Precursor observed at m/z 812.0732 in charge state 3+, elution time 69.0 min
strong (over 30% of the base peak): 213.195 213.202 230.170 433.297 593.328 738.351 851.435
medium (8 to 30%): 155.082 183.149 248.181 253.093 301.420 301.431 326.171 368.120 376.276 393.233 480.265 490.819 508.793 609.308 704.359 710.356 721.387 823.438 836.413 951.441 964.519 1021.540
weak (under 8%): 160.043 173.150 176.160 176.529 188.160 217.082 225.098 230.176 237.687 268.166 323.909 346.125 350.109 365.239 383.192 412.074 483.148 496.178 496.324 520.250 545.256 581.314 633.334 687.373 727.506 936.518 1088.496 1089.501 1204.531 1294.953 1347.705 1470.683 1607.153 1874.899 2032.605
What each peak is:
376.276 → y1
433.297 → y2
593.328 → y3
721.387 → y4
836.413 → y5
951.441 → y6
1088.496 → y7
1470.683 → y11
393.233 → b1
480.265 → b2
609.308 → b3
738.351 → b4
851.435 → b5
964.519 → b6
1021.540 → b7
704.359 → y4-NH3
365.239 → a1
581.314 → a3
710.356 → a4
823.438 → a5
936.518 → a6
155.082 → int GP
217.082 → int SE
225.098 → int DH-CO
253.093 → int DH
268.166 → int LGP
326.171 → int PLD
346.125 → int SEE
368.120 → int DHD
383.192 → int GPLD
483.148 → int DHDD
496.178 → int HDDQ
230.170 → tag ion
1089.501 → y7 M+1
Peptide: [TMT6plex]-YSEEILGPLDHDDQC[Carbamidomethyl]GK[TMT6plex] - confident, 99%
Molecular formula: C99[13C]8H166N24[15N]2O36S; Theoretical neutral mass: 2433.1888 Da; Precursor error: +3.7 ppm; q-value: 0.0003; Source protein: Plexin-A4 (Plxna4, Q80UG2); Protein positions: 1859-1875; Order taken from the database: P8-D10

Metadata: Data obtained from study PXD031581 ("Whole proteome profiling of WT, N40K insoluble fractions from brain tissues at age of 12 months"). The sample was sourced from Mus musculus. The peptides come from proteins digested with trypsin. Instrument: Q Exactive HF; fragmentation: HCD.